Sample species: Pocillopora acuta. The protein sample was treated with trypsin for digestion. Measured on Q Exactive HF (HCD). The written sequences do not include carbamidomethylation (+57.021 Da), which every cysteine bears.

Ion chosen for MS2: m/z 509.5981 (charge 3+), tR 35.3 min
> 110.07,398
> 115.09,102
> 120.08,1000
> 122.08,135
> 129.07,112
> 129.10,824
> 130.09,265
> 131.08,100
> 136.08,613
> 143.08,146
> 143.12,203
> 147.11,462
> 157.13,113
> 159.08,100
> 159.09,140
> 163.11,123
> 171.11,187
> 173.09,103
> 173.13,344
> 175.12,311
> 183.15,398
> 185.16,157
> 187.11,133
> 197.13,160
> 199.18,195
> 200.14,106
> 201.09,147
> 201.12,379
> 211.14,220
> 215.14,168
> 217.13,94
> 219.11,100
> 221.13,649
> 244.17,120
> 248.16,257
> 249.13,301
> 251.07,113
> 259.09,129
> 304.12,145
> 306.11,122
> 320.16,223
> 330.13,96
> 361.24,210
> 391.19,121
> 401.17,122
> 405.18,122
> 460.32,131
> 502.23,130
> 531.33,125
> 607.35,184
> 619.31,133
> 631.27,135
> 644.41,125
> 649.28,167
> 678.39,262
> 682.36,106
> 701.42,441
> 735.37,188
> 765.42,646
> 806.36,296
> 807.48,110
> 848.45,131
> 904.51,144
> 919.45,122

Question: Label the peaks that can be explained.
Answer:
mz,ion
147.11,y1 +K
248.16,y2 +T
361.24,y3 +L
460.32,y4 +V
607.35,y5 +M[Oxidation]
678.39,y6 +A
765.42,y7 +S
249.13,b2 +TF
320.16,b3 +A
391.19,b4 +A
649.28,b6 +EE
129.10,y1-H2O
130.09,y1-NH3
701.42,y7-CH4SO
502.23,b5-H2O
631.27,b6-H2O
221.13,a2
306.11,internal-SAM[Oxidation]
330.13,internal-AEE
401.17,internal-AAEE
405.18,internal-SAM[Oxidation]V
120.08,F immonium

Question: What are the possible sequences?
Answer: TFAAEEISAM[Oxidation]VLTK (0.99)

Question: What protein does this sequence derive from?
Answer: Endoplasmic reticulum chaperone BIP (Q5FB18, Pocillopora damicornis), residues 146 to 159; it is shared, with other genes numbering 2.

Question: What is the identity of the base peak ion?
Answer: Identity of m/z 120.08: F immonium - the immonium ion of phenylalanine.

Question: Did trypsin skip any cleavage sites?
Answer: No, none.

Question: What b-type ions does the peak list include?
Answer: b2, b3, b4 and b6.